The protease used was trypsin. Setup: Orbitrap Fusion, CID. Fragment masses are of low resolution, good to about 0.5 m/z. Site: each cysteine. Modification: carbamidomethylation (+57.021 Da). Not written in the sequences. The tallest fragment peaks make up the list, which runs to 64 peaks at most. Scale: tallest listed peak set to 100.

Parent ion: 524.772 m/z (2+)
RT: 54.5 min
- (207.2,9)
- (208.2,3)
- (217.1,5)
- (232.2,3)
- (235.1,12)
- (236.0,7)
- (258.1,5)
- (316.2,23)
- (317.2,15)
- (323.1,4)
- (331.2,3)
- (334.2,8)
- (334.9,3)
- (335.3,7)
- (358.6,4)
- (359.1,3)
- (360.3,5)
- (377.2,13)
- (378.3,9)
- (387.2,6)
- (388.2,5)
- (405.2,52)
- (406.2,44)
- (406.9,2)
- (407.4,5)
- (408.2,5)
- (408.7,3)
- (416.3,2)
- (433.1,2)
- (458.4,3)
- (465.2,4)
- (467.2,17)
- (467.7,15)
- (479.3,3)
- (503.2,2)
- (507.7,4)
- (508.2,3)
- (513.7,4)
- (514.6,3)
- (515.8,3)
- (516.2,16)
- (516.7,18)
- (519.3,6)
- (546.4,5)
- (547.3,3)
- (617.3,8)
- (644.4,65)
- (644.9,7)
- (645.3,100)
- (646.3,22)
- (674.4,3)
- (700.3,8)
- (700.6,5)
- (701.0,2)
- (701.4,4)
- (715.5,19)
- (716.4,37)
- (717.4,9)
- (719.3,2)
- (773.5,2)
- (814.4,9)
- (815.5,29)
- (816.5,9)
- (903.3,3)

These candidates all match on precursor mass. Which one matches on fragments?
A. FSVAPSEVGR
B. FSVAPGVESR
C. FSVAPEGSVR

FSVAPSEVGR, choice A.

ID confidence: confident, 99%
Identified fragments: y6 = 644.4 | b4 = 405.2 | b3-H2O = 316.2 | y7 = 715.5 | parent-NH3++ = 516.7 | a4 = 377.2 | b2 = 235.1 | y8 = 814.4 | a2 = 207.2 | b3 = 334.2 | b7-H2O = 700.3 | b4-H2O = 387.2 | b2-H2O = 217.1 | y3 = 331.2 | y2 = 232.2